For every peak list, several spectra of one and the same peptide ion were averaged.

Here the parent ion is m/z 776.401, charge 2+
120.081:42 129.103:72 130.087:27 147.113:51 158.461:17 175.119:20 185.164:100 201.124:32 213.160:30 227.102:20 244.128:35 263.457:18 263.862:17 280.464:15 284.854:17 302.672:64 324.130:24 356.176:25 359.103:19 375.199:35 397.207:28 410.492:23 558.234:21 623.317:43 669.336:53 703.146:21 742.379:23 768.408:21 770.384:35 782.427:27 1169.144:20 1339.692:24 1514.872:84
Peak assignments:
- 120.081: immonium F
- 129.103: y1-H2O
- 130.087: y1-NH3
- 147.113: y1
- 185.164: a2
- 201.124: int LS
- 213.160: b2
- 244.128: y2-NH3
- 324.130: int DAH
- 356.176: int AHF
- 375.199: y3
- 397.207: b4-H2O
- 623.317: b6
- 669.336: y5
- 742.379: a7
- 770.384: b7
- 782.427: y6
Leading candidate: VLSDAHFIFFNNK (0.99)
Mods: none; Chemical formula: C74H106N18O19; Calculated mass: 1550.7882 Da; Matched intensity: 62%; Residues the ladder does not order: V1-L2, S3-H6

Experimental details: The sample derives from Escherichia coli. Fragmentation was carried out by HCD.